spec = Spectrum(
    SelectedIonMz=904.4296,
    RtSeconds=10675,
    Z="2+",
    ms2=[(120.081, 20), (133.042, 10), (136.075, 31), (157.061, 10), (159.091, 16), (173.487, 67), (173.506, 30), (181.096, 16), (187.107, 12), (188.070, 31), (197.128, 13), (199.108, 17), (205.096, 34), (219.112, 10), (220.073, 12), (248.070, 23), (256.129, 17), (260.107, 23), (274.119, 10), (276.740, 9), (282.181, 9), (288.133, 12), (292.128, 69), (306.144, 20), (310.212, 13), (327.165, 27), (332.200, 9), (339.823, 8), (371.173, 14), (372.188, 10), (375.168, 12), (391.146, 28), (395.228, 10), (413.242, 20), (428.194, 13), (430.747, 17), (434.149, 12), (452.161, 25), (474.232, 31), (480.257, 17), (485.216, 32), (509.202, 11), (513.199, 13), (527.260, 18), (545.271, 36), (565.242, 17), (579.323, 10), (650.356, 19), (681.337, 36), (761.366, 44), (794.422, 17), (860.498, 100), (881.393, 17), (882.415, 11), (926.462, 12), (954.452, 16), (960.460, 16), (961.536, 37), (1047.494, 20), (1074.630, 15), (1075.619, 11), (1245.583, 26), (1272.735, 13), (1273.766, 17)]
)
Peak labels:
mz,ion
205.096,y1
292.128,y2
452.161,y3
565.242,y4
761.366,y6
1245.583,y10
187.107,b2
1047.494,b10
274.119,y2-H2O
434.149,y3-H2O
256.129,b3-H2O
327.165,b4-H2O
474.232,b5-H2O
545.271,b6-H2O
282.181,internal API
288.133,internal SAF-H2O
306.144,internal SAF
310.212,internal PVL
371.173,internal PIC[Carbamidomethyl]
485.216,internal PIC[Carbamidomethyl]N
681.337,internal PIC[Carbamidomethyl]NPV
120.081,imm. F
133.042,imm. C(cam)
159.091,imm. W
What it could be:
1) SVSAFAPIC[Carbamidomethyl]NPVLC[Carbamidomethyl]SW (90%)
Modifications: carbamidomethylation on C9 and carbamidomethylation on C14 | Elemental formula: C81H122N20O23S2 | Error: +0.7 ppm | Backbone bonds with an ion: 7 of 15 | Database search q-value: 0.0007 | Protein match: S-formylglutathione hydrolase (Esd, Q9R0P3) | Location: 168-183 | Species: Mus musculus | Measured neutral mass: 1806.845 Da | Stretches of unproven order: S1-V2, S3-A6, P7-N10, P11-V12

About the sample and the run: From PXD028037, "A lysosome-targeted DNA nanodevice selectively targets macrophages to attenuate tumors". In terms of species, the sample is from Mus musculus. Peptides were produced with trypsin as the protease. MS instrument: Orbitrap Fusion Lumos | fragmentation: HCD.